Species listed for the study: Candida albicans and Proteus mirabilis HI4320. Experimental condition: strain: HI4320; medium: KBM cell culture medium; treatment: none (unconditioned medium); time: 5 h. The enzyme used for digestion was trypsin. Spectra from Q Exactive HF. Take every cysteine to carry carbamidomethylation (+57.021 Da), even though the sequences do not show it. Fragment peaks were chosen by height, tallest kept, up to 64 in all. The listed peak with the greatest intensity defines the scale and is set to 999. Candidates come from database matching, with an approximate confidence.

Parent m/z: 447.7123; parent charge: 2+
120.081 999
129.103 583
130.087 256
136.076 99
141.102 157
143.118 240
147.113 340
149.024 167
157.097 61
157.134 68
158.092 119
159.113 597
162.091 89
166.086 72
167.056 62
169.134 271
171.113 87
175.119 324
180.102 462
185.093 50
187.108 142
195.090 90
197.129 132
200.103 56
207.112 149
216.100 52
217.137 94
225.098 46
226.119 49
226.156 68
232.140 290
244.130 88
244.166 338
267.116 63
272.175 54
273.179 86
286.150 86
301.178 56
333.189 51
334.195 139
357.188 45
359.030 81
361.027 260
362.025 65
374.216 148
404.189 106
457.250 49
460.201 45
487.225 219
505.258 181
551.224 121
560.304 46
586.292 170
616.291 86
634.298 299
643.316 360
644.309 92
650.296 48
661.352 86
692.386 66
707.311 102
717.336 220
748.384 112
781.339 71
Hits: {"LM(+15.99)EMAQR": 0.90}
PTMs: oxidation on M2
Theoretical neutral mass: 893.4099 Da
Precursor mass error: +0.2 ppm
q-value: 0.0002
Neutral mass: 893.410 Da
Order taken from the database: A5-Q6
Annotation: y(1)-NH3 at 158.092, y(1) at 175.119, b(2)-CH4SO at 197.129, y(2)-NH3 at 286.150, y(3)-NH3 at 357.188, y(3) at 374.216, y(4) at 505.258, y(5)-H2O at 616.291, y(5) at 634.298, y(6)-CH4SO at 717.336, y(6) at 781.339
Further peaks fit a co-eluting peptide: SVGVM(+15.99)GDGR, charge 2, m/z 447.21; its peaks: b(2) at 187.108, y(2) at 232.140, b(3) at 244.130, y(4) at 404.189, y(5) at 551.224, y(6) at 650.296